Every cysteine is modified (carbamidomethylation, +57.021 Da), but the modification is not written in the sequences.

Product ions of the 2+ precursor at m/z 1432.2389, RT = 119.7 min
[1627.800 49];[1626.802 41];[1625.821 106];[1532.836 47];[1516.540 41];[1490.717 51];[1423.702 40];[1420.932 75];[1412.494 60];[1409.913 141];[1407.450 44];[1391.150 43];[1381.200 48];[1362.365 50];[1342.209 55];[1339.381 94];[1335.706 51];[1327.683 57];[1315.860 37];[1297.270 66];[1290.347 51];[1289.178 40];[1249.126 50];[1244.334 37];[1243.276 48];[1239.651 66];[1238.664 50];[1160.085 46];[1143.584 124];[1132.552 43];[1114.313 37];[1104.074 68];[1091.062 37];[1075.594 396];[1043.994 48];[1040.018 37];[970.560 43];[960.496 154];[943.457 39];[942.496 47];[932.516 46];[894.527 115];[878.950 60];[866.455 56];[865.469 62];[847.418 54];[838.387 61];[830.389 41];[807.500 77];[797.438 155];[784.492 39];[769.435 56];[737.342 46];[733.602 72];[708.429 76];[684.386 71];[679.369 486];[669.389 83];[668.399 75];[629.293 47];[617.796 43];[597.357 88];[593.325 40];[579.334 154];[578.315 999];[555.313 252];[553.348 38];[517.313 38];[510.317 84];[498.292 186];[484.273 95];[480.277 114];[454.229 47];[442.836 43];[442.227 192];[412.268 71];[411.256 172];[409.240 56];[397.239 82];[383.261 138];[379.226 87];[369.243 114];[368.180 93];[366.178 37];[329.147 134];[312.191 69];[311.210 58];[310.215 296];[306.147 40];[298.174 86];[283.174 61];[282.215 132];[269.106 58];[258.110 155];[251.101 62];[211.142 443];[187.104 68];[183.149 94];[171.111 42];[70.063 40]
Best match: ALDAALLEYGDSLGHVYPLSVTPIVSY
Chance of being right: 0.99
Modifications: none
Elemental formula: C133H203N29O41
Error: -2.1 ppm
Matched intensity: 48%
Organism: Haloferax mediterranei
Precursor neutral mass: 2862.463 Da
Annotation: {"70.063": "immonium P", "251.101": "y2-H2O", "258.110": "int. DAA", "298.174": "int. PLS", "310.215": "int. PIV", "312.191": "int. TPI", "368.180": "y3", "411.256": "int. VTPI", "442.227": "b5", "498.292": "int. PLSVT", "555.313": "b6", "578.315": "y5", "668.399": "b7", "679.369": "y6", "797.438": "b8", "865.469": "y8", "866.455": "y16++", "942.496": "b9-H2O", "943.457": "b18++", "960.496": "b9", "1075.594": "y10", "1132.552": "b11", "1143.584": "b22++", "1238.664": "y11", "1239.651": "b24-H2O++", "1289.178": "b25-H2O++", "1423.702": "precursor-NH3++", "1625.821": "b16"}

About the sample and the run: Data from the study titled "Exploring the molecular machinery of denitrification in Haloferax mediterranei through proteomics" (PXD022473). Source species: Haloferax mediterranei ATCC 33500. Experimental condition: strain: R-4 (ATCC 33500); material: membrane fraction (detergent micelles); genotype: wild type; treatment: anaerobic with 50 mM nitrate (denitrifying); time: 6 days anaerobic incubation; medium: 20% salt water with 0.5% yeast extract; extract: Triton X-100 solubilised membrane proteins; method: reversed-phase peptide LC, positive ESI QTOF, Auto MS/MS. The peptides result from digestion with trypsin. The method of fragmentation was CID.